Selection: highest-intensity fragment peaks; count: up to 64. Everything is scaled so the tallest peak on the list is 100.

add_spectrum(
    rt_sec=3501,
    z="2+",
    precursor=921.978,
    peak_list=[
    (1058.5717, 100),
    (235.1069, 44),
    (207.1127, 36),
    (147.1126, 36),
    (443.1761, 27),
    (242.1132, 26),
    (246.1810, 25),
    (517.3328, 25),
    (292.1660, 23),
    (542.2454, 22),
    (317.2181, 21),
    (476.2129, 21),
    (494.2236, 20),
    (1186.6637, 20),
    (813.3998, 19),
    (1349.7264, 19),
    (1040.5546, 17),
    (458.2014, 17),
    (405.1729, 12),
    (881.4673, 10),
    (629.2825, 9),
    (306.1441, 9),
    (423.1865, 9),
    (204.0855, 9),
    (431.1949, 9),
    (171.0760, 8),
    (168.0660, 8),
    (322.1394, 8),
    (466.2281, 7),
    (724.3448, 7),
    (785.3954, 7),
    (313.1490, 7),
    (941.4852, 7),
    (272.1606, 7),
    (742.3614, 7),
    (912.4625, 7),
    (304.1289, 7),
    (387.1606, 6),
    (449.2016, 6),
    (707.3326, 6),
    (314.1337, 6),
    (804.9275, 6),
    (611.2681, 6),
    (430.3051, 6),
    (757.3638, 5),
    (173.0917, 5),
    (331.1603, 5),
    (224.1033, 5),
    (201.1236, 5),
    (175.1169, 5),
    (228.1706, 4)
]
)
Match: YASTAYKPSEEVSLAVK (high, 99%)
Modified residues: none
Chemical formula: C83H131N19O28
Bonds covered: 11 of 16
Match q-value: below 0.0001
Neutral mass: 1841.941 Da
Stretches of unproven order: Y1-A2, P8-V12
Peak identities: {"y1": 147.1126, "internal TA": 173.0917, "internal SL": 201.1236, "a2": 207.1127, "y2-H2O": 228.1706, "b2": 235.1069, "y2": 246.1810, "internal SLA": 272.1606, "internal YK": 292.1660, "b3-H2O": 304.1289, "internal PSE": 314.1337, "y3": 317.2181, "b3": 322.1394, "internal ASTA": 331.1603, "b4-H2O": 405.1729, "b4": 423.1865, "y4": 430.3051, "internal PSEE": 443.1761, "a5": 466.2281, "b5-H2O": 476.2129, "b5": 494.2236, "y5": 517.3328, "internal PSEEV": 542.2454, "b13^2": 707.3326, "y15^2": 804.9275, "y10-H2O": 1040.5546, "y10": 1058.5717, "y11": 1186.6637, "y12": 1349.7264}

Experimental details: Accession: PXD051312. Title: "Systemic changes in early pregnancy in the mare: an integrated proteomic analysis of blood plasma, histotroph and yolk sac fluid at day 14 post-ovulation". Derived from Equus caballus. Digested with trypsin. Note that fragmentation was by HCD.